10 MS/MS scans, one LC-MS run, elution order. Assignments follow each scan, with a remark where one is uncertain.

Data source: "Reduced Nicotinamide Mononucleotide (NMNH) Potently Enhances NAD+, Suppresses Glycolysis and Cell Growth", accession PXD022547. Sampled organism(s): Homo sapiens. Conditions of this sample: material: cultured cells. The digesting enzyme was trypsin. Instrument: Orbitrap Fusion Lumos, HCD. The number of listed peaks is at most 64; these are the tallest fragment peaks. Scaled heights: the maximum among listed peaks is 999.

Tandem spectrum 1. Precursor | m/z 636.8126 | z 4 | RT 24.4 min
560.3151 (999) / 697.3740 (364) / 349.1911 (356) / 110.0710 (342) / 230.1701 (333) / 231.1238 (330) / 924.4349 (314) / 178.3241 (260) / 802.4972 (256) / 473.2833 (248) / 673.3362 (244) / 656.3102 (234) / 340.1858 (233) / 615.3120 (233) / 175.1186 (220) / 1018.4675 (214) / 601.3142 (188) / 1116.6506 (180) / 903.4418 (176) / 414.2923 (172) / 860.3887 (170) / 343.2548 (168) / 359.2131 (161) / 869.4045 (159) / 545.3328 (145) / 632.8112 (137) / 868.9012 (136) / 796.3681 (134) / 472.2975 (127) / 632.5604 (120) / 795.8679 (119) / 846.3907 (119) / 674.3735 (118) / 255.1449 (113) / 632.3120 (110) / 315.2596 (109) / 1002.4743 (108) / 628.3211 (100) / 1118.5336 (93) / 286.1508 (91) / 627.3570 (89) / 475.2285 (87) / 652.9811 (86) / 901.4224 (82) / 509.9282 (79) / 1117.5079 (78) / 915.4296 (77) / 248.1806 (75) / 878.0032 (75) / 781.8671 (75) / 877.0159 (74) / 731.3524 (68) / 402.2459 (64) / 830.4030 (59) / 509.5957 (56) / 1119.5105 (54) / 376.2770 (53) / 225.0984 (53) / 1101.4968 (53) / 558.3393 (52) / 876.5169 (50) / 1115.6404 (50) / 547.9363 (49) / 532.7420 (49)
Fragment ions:
| m/z | ion |
|---|---|
| 110.0710 | imm(H) |
| 175.1186 | y1 |
| 230.1701 | intact tag |
| 286.1508 | y2-NH3 |
| 340.1858 | y6-H2O 2+ |
| 349.1911 | y6 2+ |
| 402.2459 | y3 |
| 473.2833 | y4 |
| 560.3151 | y5 |
| 632.3120 | p-H2O 4+ |
| 632.5604 | p-NH3 4+ |
| 632.8112 | p-NH3 4+ iso1 |
| 697.3740 | y6 |
| 915.4296 | b14-H2O 2+ |
| 924.4349 | b14 2+ |
Top candidate: IAMENDDGRTEEEK[TMT6plex]HSAVQR
Conf.: probable
Could also be: none

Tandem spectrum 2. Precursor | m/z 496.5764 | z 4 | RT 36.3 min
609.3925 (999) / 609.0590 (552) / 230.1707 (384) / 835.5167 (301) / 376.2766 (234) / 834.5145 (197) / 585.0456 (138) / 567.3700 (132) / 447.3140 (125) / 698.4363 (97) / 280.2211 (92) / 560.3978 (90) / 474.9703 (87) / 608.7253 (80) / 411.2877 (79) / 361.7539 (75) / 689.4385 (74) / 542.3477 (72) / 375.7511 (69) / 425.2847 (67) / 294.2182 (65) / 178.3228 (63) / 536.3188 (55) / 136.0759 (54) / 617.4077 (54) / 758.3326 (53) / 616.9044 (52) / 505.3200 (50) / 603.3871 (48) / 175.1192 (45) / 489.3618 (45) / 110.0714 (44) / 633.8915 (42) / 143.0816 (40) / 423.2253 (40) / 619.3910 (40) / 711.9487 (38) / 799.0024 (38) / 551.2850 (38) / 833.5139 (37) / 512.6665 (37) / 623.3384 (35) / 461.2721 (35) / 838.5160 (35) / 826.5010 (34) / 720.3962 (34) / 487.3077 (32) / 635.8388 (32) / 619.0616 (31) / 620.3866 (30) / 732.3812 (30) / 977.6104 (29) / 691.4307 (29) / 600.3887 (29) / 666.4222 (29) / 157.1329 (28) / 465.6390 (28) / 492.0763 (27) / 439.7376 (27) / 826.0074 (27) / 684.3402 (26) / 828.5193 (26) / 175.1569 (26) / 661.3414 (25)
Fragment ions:
| m/z | ion |
|---|---|
| 136.0759 | imm(Y) |
| 230.1707 | intact tag |
| 294.2182 | b1 2+ |
| 375.7511 | b2 2+ |
| 376.2766 | y1 |
| 425.2847 | b3 2+ |
| 447.3140 | y2 |
| 474.9703 | b6 3+ |
| 512.6665 | b7 3+ |
| 560.3978 | y3 |
| 567.3700 | y6 2+ |
| 616.9044 | y7 2+ |
| 617.4077 | y7 2+ iso1 |
| 689.4385 | y4 |
| 698.4363 | y8 2+ |
| 711.9487 | b6 2+ |
Top candidate: [TMT6plex]-K[TMT6plex]YVSK[TMT6plex]ELAK[TMT6plex] with an M+1 precursor
Conf.: confident
Could also be: none

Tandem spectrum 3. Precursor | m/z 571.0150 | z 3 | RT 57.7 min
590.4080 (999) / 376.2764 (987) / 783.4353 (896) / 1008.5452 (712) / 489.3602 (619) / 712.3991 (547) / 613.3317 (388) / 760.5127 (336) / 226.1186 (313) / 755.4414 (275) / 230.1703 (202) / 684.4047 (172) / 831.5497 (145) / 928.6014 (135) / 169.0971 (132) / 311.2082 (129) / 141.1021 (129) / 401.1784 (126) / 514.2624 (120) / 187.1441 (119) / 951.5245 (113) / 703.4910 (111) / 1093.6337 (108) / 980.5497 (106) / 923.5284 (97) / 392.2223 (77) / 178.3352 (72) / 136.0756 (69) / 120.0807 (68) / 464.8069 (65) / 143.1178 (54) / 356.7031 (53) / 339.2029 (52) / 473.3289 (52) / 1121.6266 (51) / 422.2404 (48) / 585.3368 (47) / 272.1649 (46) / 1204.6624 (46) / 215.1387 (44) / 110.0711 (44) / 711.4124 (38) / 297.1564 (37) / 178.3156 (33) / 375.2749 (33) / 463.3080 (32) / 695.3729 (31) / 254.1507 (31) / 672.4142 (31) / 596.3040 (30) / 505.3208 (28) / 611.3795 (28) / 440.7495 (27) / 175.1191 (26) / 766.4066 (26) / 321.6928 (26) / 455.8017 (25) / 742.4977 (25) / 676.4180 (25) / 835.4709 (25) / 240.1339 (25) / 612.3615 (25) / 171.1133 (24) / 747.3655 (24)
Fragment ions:
| m/z | ion |
|---|---|
| 141.1021 | int(AP-CO) |
| 143.1178 | int(VA-CO) |
| 169.0971 | int(AP) |
| 171.1133 | int(VA) |
| 187.1441 | int(IT-CO) |
| 215.1387 | int(IT) |
| 226.1186 | int(PAG) |
| 230.1703 | intact tag |
| 240.1339 | int(APA) |
| 297.1564 | int(APAG) |
| 339.2029 | int(VAPA) |
| 356.7031 | b6 2+ |
| 376.2764 | y1 |
| 392.2223 | b7 2+ |
| 401.1784 | b3 |
| 440.7495 | b8 2+ |
| 455.8017 | y7-H2O 2+ |
| 464.8069 | y7 2+ |
| 489.3602 | y2 |
| 514.2624 | b4 |
| 585.3368 | a5 |
| 590.4080 | y3 |
| 596.3040 | b5-NH3 |
| 613.3317 | b5 |
| 684.4047 | a6 |
| 695.3729 | b6-NH3 |
| 703.4910 | y4 |
| 712.3991 | b6 |
| 742.4977 | y5-H2O |
| 755.4414 | a7 |
| 760.5127 | y5 |
| 766.4066 | b7-NH3 |
| 783.4353 | b7 |
| 831.5497 | y6 |
| 923.5284 | a9 |
| 928.6014 | y7 |
| 951.5245 | b9 |
| 980.5497 | a10 |
| 1008.5452 | b10 |
| 1093.6337 | a11 |
| 1121.6266 | b11 |
| 1204.6624 | b12-H2O |
Top candidate: REDLVVAPAGITLK[TMT6plex]
Conf.: confident
Could also be: none

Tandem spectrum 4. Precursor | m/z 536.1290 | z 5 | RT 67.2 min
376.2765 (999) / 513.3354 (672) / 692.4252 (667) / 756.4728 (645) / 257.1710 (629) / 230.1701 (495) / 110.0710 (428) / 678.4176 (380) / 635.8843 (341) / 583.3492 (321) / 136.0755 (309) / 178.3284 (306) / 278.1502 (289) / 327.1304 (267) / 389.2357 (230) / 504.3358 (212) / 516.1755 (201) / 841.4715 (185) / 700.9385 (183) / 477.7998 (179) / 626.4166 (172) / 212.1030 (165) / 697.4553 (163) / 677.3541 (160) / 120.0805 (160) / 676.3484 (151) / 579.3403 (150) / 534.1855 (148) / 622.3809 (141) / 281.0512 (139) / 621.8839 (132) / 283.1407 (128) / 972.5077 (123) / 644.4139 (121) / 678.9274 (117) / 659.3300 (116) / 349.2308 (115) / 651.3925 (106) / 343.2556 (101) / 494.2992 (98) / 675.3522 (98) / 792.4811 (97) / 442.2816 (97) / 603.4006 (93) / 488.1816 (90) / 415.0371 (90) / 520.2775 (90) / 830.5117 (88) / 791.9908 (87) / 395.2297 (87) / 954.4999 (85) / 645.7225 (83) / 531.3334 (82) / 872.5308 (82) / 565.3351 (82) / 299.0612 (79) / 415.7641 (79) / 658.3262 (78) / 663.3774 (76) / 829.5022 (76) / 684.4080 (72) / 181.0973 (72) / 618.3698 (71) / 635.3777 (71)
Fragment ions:
| m/z | ion |
|---|---|
| 110.0710 | imm(H) |
| 230.1701 | intact tag |
| 257.1710 | y2 2+ |
| 283.1407 | int(PNA) |
| 349.2308 | y4 2+ |
| 376.2765 | y1 |
| 389.2357 | y9 3+ |
| 442.2816 | y6 2+ |
| 477.7998 | y7 2+ |
| 513.3354 | y2 |
| 583.3492 | y9 2+ |
| 626.4166 | y3 |
| 684.4080 | b17 3+ |
| 697.4553 | y4 |
| 756.4728 | b11 2+ |
Top candidate: ILSTIDRELLK[TMT6plex]PNASVALHK[TMT6plex]
Conf.: probable
Could also be: none

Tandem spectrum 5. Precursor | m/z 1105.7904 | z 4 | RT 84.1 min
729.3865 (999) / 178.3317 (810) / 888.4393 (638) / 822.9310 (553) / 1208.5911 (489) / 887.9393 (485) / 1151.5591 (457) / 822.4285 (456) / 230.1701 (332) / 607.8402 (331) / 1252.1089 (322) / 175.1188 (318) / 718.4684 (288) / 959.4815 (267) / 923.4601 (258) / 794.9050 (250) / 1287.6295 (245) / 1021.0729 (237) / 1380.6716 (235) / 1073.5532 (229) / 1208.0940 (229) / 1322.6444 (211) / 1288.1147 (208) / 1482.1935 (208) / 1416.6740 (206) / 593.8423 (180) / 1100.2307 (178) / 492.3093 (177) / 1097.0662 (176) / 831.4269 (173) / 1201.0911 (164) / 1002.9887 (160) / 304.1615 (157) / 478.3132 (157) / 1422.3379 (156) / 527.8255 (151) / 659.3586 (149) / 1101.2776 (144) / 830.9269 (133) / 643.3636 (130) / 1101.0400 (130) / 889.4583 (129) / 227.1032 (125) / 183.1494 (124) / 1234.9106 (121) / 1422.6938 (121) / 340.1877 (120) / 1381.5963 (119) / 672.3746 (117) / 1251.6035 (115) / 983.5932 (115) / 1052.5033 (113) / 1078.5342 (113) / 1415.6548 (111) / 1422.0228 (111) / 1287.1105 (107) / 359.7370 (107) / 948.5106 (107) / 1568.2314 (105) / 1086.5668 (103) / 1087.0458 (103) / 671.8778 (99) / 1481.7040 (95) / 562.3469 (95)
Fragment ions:
| m/z | ion |
|---|---|
| 175.1188 | y1 |
| 230.1701 | intact tag |
| 304.1615 | y2 |
| 359.7370 | b2 2+ |
| 492.3093 | b5 2+ |
| 527.8255 | b6 2+ |
| 607.8402 | b7 2+ |
| 643.3636 | b8 2+ |
| 671.8778 | b9 2+ |
| 672.3746 | b9 2+ iso1 |
| 718.4684 | b2 |
| 729.3865 | b10 2+ |
| 794.9050 | b11 2+ |
| 822.4285 | y13 2+ |
| 822.9310 | y13 2+ iso1 |
| 887.9393 | b13 2+ |
| 888.4393 | b13 2+ iso1 |
| 923.4601 | b14 2+ |
| 1073.5532 | y9 |
| 1101.0400 | p-NH3 4+ |
| 1208.0940 | y20 2+ |
| 1208.5911 | y20 2+ iso1 |
| 1251.6035 | y21 2+ |
| 1252.1089 | y21 2+ iso1 |
| 1287.1105 | y22 2+ |
| 1322.6444 | y23 2+ |
| 1415.6548 | y25 2+ |
Top candidate: [TMT6plex]-MK[TMT6plex]PPAAC[Carbamidomethyl]AGDMADAASPC[Carbamidomethyl]SVVNDLRWDLSAQQIEER with an M+2 precursor
Conf.: probable
Could also be: none

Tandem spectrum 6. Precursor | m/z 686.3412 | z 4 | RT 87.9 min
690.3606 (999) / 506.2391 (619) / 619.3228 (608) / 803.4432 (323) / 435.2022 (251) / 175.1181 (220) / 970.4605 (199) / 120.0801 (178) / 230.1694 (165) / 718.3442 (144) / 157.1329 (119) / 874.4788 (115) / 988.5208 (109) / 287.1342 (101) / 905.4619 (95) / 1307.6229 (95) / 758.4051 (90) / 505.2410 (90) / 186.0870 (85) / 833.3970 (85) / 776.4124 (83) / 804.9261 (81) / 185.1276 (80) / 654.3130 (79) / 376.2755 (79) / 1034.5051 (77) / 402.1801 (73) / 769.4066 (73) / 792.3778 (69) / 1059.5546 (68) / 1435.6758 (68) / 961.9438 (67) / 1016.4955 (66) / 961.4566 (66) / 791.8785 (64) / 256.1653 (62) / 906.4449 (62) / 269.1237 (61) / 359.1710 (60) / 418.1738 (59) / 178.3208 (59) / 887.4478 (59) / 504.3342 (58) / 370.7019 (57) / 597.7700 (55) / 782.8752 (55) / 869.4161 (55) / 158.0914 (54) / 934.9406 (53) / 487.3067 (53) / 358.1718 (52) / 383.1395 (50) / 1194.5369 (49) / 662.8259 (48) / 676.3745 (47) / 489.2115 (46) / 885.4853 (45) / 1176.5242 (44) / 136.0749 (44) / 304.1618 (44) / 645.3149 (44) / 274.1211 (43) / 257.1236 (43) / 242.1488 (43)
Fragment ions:
| m/z | ion |
|---|---|
| 120.0801 | imm(F) |
| 157.1329 | int(AL-CO) |
| 158.0914 | y1-NH3 |
| 175.1181 | y1 |
| 185.1276 | int(AL) |
| 186.0870 | int(AN) |
| 230.1694 | intact tag |
| 242.1488 | int(LQ) |
| 256.1653 | int(ALA) |
| 257.1236 | int(ANA) |
| 274.1211 | int(C[Carbamidomethyl]L) |
| 287.1342 | y2-NH3 |
| 304.1618 | y2 |
| 358.1718 | int(TANA) |
| 402.1801 | int(C[Carbamidomethyl]LQ) |
| 418.1738 | y3-NH3 |
| 435.2022 | y3 |
| 487.3067 | int(K[TMT6plex]E) |
| 489.2115 | y4-NH3 |
| 506.2391 | y4 |
| 597.7700 | b8 2+ |
| 619.3228 | y5 |
| 645.3149 | b9-H2O 2+ |
| 654.3130 | b9 2+ |
| 690.3606 | y6 |
| 718.3442 | b10 2+ |
| 758.4051 | b5-H2O |
| 776.4124 | b5 |
| 782.8752 | b11-H2O 2+ |
| 791.8785 | b11 2+ |
| 792.3778 | b11 2+ iso1 |
| 803.4432 | y7 |
| 833.3970 | b12-H2O 2+ |
| 869.4161 | b13-NH3 2+ |
| 874.4788 | y8 |
| 887.4478 | b6-H2O |
| 905.4619 | b6 |
| 934.9406 | b14 2+ |
| 961.4566 | b15-H2O 2+ |
| 961.9438 | b15-NH3 2+ |
| 970.4605 | b15 2+ |
| 988.5208 | y9 |
| 1016.4955 | b7-H2O |
| 1034.5051 | b7 |
| 1059.5546 | y10 |
| 1176.5242 | b8-H2O |
| 1194.5369 | b8 |
| 1307.6229 | b9 |
| 1435.6758 | b10 |
Top candidate: EGMTK[TMT6plex]EEC[Carbamidomethyl]LQFTANALALAMER
Conf.: confident
Could also be: none

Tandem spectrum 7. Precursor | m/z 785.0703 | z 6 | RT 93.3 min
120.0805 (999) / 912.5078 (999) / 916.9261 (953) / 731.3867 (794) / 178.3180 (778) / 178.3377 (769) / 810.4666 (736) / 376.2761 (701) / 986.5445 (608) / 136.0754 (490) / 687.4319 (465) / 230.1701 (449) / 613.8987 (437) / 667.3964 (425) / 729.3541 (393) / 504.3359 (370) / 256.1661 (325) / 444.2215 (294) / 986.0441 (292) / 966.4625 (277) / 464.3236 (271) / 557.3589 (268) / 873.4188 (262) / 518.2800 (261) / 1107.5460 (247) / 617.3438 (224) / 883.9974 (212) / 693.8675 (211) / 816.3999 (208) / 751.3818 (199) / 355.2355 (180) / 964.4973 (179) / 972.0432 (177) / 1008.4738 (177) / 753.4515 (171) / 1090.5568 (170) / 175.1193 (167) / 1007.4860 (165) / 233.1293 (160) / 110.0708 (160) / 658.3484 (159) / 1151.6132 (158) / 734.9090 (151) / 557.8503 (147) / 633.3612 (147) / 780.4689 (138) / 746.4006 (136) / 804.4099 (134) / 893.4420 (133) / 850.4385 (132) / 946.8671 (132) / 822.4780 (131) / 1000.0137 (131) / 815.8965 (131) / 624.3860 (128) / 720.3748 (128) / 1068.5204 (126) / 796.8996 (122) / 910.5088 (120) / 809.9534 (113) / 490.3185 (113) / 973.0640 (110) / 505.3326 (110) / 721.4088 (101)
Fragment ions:
| m/z | ion |
|---|---|
| 110.0708 | imm(H) |
| 120.0805 | imm(F) |
| 136.0754 | imm(Y) |
| 230.1701 | intact tag |
| 376.2761 | y1 |
| 504.3359 | y2 |
| 518.2800 | b4 |
| 617.3438 | b5 |
| 667.3964 | y3 |
| 731.3867 | b6 |
| 780.4689 | y4 |
| 1090.5568 | y23 3+ |
| 1151.6132 | y7 |
Top candidate: [TMT6plex]-SGSGVNPYC[Carbamidomethyl]GLIEEAYGLDK[TMT6plex]IEFLQSHENQEIYQK[TMT6plex] with an M+2 precursor
Conf.: likely
Could also be: [TMT6plex]-SGSGVNPYC[Carbamidomethyl]GLIEEAYGLDK[TMT6plex]IEFLQ[Deamidated]SHENQEIYQK[TMT6plex] with an M+1 precursor [unlikely]

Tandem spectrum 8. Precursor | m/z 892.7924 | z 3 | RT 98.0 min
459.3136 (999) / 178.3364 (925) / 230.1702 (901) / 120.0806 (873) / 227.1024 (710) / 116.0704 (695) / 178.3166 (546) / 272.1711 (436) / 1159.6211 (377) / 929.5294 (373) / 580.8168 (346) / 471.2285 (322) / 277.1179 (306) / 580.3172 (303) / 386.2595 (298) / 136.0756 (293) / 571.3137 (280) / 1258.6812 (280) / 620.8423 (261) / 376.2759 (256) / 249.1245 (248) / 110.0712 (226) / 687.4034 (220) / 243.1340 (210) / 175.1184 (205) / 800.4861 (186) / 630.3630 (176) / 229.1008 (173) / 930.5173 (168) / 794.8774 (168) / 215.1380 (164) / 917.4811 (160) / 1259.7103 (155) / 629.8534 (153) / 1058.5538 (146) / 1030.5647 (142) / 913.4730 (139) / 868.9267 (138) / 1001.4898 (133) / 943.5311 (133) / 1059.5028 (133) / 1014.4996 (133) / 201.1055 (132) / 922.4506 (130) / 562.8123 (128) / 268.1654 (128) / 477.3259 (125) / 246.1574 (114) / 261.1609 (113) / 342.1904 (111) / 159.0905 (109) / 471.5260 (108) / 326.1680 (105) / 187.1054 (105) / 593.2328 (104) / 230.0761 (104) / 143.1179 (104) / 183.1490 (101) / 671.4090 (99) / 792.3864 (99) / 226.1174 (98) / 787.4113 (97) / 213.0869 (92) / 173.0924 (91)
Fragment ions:
| m/z | ion |
|---|---|
| 116.0704 | y1 |
| 120.0806 | imm(F) |
| 227.1024 | y2-H2O |
| 230.0761 | int(DGG) |
| 230.1702 | intact tag |
| 459.3136 | b2 |
| 471.2285 | int(PMLE) |
| 571.3137 | b8-H2O 2+ |
| 580.3172 | b8 2+ |
| 580.8168 | b8 2+ iso1 |
| 620.8423 | b9-H2O 2+ |
| 629.8534 | b9 2+ |
| 687.4034 | b4 |
| 800.4861 | b5 |
| 929.5294 | b6 |
| 1030.5647 | b7 |
| 1159.6211 | b8 |
| 1258.6812 | b9 |
Top candidate: TK[TMT6plex]PMLETEVLDNDGGGLATIFEP
Conf.: probable
Could also be: none

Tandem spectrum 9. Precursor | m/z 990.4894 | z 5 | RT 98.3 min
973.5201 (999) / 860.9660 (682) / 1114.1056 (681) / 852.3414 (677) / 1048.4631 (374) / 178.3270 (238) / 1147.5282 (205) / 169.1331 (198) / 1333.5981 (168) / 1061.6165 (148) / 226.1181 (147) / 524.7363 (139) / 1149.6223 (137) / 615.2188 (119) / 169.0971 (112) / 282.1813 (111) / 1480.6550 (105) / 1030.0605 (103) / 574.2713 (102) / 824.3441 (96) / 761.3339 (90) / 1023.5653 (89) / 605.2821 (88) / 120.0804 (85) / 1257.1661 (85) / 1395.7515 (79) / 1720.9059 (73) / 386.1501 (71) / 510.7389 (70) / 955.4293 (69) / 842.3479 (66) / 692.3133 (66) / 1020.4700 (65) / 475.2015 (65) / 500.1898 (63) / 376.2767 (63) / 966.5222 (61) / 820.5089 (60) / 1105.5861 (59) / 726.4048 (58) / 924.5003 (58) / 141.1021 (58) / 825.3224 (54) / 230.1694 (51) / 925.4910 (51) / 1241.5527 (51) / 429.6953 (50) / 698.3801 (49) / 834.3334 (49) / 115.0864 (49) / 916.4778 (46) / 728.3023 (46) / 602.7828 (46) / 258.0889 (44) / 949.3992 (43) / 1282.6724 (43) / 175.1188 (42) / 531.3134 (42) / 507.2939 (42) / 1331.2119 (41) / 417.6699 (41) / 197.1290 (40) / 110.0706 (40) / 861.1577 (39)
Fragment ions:
| m/z | ion |
|---|---|
| 120.0804 | imm(F) |
| 141.1021 | int(AP-CO) |
| 169.0971 | int(AP) |
| 169.1331 | int(PV-CO) |
| 175.1188 | y1 |
| 197.1290 | int(PV) |
| 226.1181 | int(PQ) |
| 230.1694 | intact tag |
| 258.0889 | int(C[Carbamidomethyl]P) |
| 282.1813 | int(PAL) |
| 386.1501 | int(PC[Carbamidomethyl]Q) |
| 500.1898 | int(PC[Carbamidomethyl]QN) |
| 507.2939 | int(PALPQ) |
| 605.2821 | b3 |
| 615.2188 | int(PC[Carbamidomethyl]QND) |
| 692.3133 | b4 |
| 698.3801 | y9 2+ |
| 728.3023 | int(PC[Carbamidomethyl]QNDI) |
| 824.3441 | a5 |
| 834.3334 | b5-H2O |
| 852.3414 | b5 |
| 860.9660 | y12 2+ |
| 916.4778 | y13-NH3 2+ |
| 949.3992 | b6 |
| 973.5201 | y14 2+ |
| 1020.4700 | a7 |
| 1030.0605 | y15 2+ |
| 1048.4631 | b7 |
| 1105.5861 | y17-NH3 2+ |
| 1114.1056 | y17 2+ |
| 1147.5282 | b8 |
| 1149.6223 | y18 2+ |
| 1257.1661 | y20 2+ |
| 1282.6724 | y8 |
| 1333.5981 | b10 |
| 1395.7515 | y9 |
| 1480.6550 | b11 |
| 1720.9059 | y12 |
Top candidate: [TMT6plex]-EMDSC[Carbamidomethyl]PVVGEFPC[Carbamidomethyl]QNDINLSQAPALPQPEVIQNMTEFK[TMT6plex]R with an M+1 precursor
Conf.: probable
Could also be: none

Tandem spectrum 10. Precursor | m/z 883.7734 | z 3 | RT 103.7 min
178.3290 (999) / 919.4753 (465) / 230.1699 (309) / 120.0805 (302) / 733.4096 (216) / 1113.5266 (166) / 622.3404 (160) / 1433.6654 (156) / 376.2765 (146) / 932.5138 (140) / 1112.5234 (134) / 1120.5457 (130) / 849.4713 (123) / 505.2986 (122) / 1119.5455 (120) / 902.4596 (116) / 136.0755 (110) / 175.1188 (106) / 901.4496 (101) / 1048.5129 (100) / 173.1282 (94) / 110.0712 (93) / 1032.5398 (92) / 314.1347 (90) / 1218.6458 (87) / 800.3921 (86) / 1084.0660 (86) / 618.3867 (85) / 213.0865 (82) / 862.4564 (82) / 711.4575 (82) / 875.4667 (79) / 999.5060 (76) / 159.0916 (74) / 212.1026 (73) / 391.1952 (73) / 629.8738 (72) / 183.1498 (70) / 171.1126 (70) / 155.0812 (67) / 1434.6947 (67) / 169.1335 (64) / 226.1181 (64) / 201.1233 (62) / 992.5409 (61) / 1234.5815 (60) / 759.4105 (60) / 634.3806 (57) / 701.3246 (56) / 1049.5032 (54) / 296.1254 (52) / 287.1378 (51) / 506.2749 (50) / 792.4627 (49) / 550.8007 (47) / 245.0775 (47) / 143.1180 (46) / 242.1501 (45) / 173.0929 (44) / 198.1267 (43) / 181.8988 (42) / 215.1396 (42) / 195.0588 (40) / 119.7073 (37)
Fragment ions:
| m/z | ion |
|---|---|
| 120.0805 | imm(F) |
| 136.0755 | imm(Y) |
| 175.1188 | y1 |
| 230.1699 | intact tag |
| 242.1501 | int(GIA) |
| 287.1378 | y2-NH3 |
| 296.1254 | int(PTD-H2O) |
| 314.1347 | int(PTD) |
| 391.1952 | y3 |
| 505.2986 | b3 |
| 618.3867 | b4 |
| 701.3246 | y5 |
| 733.4096 | b5 |
| 800.3921 | y6 |
| 862.4564 | b6 |
| 901.4496 | y7 |
| 902.4596 | y7 iso1 |
| 919.4753 | b7 |
| 1032.5398 | b8 |
| 1048.5129 | y8 |
| 1119.5455 | y9 |
| 1120.5457 | y9 iso1 |
| 1234.5815 | y10 |
Top candidate: [TMT6plex]-GFALDEGIANPTDAFTVFYSER
Conf.: confident
Could also be: none